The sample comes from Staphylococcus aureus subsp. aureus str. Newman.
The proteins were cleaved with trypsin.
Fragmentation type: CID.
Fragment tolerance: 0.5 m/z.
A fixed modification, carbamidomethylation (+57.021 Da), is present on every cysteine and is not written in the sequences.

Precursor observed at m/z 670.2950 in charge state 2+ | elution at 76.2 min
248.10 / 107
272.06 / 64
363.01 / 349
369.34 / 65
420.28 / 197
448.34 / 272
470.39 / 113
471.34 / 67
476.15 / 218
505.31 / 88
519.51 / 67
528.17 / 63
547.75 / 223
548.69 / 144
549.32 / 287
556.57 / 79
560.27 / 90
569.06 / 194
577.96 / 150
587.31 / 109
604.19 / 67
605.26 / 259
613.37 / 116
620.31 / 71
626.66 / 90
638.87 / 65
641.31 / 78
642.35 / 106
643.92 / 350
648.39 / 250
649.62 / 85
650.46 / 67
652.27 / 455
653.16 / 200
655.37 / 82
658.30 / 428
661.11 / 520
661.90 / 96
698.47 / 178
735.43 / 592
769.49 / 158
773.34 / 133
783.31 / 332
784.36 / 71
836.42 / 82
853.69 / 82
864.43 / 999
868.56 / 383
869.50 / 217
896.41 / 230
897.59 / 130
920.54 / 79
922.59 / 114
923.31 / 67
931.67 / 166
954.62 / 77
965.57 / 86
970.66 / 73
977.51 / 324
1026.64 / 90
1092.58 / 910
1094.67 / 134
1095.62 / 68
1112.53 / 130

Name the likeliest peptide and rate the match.
  SCDIESVESWK: secure

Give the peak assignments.
y3 +SWK (420.28); y4 +E (549.32); y5 +V (648.39); y6 +S (735.43); y7 +E (864.43); y8 +I (977.51); y9 +D (1092.58); b2 +SC (248.10); b3 +D (363.01); b4 +I (476.15); b5 +E (605.26); b8 +SVE (920.54); b5-H2O (587.31); b7-H2O (773.34); p-H2O^2 (661.11)

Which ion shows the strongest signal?
m/z 864.43 is due to y7, that is, the last 7 residues (ESVESWK), charge 1+.

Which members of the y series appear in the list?
y3, y4, y5, y6, y7, y8 and y9.